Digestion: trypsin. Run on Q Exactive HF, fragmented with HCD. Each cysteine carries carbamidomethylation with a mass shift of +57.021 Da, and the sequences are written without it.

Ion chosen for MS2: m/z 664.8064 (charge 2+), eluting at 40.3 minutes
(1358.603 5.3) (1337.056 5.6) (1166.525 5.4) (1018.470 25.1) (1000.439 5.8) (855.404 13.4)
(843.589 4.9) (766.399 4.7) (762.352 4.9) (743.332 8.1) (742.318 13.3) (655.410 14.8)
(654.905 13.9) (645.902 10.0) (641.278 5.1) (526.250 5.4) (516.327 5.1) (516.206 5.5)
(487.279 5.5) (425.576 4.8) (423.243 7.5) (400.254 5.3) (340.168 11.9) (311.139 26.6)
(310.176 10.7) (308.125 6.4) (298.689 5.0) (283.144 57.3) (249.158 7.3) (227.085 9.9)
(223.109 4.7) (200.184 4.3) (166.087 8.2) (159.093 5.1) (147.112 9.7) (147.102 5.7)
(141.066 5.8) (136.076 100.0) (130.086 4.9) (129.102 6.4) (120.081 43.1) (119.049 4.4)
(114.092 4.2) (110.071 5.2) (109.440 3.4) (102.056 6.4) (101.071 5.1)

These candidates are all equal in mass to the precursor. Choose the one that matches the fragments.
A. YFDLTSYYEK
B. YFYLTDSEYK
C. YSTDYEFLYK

YFYLTDSEYK, candidate B. b and y ion matches: 3 for A, 8 for B and 2 for C.

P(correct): 99%
What each peak is:
147.112 → y1
310.176 → y2
526.250 → y4
641.278 → y5
742.318 → y6
855.404 → y7
1018.470 → y8
311.139 → b2
129.102 → y1-H2O
130.086 → y1-NH3
283.144 → a2
102.056 → immonium E
120.081 → immonium F
136.076 → immonium Y